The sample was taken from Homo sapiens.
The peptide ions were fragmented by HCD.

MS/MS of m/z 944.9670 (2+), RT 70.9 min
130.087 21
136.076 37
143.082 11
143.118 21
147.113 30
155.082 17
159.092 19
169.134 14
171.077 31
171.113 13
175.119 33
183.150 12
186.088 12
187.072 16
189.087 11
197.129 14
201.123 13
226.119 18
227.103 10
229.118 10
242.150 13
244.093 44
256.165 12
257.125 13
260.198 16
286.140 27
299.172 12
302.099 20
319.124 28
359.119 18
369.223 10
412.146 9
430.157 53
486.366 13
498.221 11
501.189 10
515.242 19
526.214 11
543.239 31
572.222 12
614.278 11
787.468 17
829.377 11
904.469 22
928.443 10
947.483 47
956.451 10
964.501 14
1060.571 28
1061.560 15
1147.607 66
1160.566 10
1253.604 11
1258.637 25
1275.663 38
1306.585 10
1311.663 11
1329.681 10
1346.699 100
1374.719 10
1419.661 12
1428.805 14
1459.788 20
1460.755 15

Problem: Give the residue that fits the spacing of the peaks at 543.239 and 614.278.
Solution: The gap amounts to 71.039; the matching residue is alanine (A) at residue mass 71.037.

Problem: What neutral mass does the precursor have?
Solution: It comes to 1887.919 Da, via (m/z − 1.00728) × 2.

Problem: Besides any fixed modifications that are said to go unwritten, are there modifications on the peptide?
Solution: Yes, this peptide carries carbamidomethylation on C10.

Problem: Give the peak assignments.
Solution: {"147.11": "y1 +K", "260.20": "y2 +I", "486.37": "y4 +LI", "947.48": "y8", "1060.57": "y9 +L", "1147.61": "y10 +S", "1275.66": "y11 +Q", "1346.70": "y12 +A", "1459.79": "y13 +I", "187.07": "b2 +AD", "302.10": "b3 +D", "430.16": "b4 +Q", "543.24": "b5 +I", "614.28": "b6 +A", "829.38": "b8 +QS", "130.09": "y1-NH3", "1258.64": "y11-NH3", "1329.68": "y12-NH3", "412.15": "b4-H2O", "526.21": "b5-NH3", "201.12": "SL internal", "229.12": "DL internal", "242.15": "QI internal", "244.09": "DQ internal", "359.12": "DDQ internal"}

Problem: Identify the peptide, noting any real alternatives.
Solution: ADDQIAQSLC(cam)GEDLIIK (99%)